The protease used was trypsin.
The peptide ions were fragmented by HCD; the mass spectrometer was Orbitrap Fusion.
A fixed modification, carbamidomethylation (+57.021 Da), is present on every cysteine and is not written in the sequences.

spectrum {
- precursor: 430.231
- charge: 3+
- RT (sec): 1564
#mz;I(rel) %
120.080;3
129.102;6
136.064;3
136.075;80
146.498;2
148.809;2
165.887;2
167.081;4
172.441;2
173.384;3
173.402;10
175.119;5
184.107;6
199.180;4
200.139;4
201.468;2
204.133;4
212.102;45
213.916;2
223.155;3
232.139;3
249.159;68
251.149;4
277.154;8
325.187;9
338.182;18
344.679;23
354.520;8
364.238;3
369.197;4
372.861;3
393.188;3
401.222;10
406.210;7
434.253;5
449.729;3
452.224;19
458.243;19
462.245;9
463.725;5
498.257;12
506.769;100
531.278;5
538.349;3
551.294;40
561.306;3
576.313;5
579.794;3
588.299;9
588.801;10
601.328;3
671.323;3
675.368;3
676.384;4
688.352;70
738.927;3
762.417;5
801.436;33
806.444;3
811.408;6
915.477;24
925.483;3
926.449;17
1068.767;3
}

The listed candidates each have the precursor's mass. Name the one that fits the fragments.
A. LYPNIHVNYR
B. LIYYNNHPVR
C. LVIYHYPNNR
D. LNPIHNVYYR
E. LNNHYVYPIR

LYPNIHVNYR (A). Ion matches (b and y): 14 for A, 2 for B, 2 for C, 5 for D and 3 for E.

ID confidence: secure, 99%
Matched peaks:
175.12,y1
338.18,y2
452.22,y3
551.29,y4
688.35,y5
344.68,y5^2
801.44,y6
401.22,y6^2
915.48,y7
458.24,y7^2
506.77,y8^2
588.30,y9^2
277.15,b2
601.33,b5
671.32,y5-NH3
449.73,y7-NH3^2
498.26,y8-NH3^2
249.16,a2
184.11,PN-CO internal
212.10,PN internal
223.16,IH-CO internal
251.15,IH internal
325.19,PNI internal
462.25,PNIH internal
136.08,Imm-Y
588.80,y9^2+i